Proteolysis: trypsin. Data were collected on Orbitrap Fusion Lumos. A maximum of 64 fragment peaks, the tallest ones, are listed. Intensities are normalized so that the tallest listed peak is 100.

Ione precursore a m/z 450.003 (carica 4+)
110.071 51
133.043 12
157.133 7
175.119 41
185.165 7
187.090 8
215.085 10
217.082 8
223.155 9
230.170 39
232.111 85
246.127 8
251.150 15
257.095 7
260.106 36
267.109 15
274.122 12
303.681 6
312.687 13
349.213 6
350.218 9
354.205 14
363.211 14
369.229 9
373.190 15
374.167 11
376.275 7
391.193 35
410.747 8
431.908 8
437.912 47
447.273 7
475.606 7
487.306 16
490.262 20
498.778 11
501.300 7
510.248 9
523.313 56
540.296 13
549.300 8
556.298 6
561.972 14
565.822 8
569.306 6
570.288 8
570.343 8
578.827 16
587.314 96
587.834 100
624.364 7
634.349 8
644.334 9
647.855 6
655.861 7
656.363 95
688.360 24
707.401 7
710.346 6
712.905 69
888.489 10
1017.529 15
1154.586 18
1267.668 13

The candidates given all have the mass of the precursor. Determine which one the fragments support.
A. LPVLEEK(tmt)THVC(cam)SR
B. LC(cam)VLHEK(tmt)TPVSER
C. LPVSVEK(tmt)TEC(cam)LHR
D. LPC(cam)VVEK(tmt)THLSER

B, LC(cam)VLHEK(tmt)TPVSER. b and y ions with a match: 3 for A, 15 for B, 2 for C and 6 for D.

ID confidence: 0.99
Ions assigned: 175.119 [y1] | 391.193 [y3] | 490.262 [y4] | 587.314 [y5] | 688.360 [y6] | 523.313 [y7++] | 349.213 [y7+++] | 587.834 [y8++] | 656.363 [y9++] | 437.912 [y9+++] | 712.905 [y10++] | 475.606 [y10+++] | 561.972 [y12+++] | 274.122 [b2] | 373.190 [b3] | 374.167 [y3-NH3] | 569.306 [y5-H2O] | 570.288 [y5-NH3] | 578.827 [y8-H2O++] | 647.855 [y9-NH3++] | 246.127 [a2] | 217.082 [internal SE] | 223.155 [internal LH-CO] | 232.111 [internal C(cam)V-CO] | 251.150 [internal LH] | 260.106 [internal C(cam)V] | 267.109 [internal HE] | 350.218 [internal VLH] | 487.306 [internal EK(tmt)] | 510.248 [internal C(cam)VLH] | 624.364 [internal HEK(tmt)] | 110.071 [imm H] | 133.043 [imm C(cam)] | 230.170 [tag ion]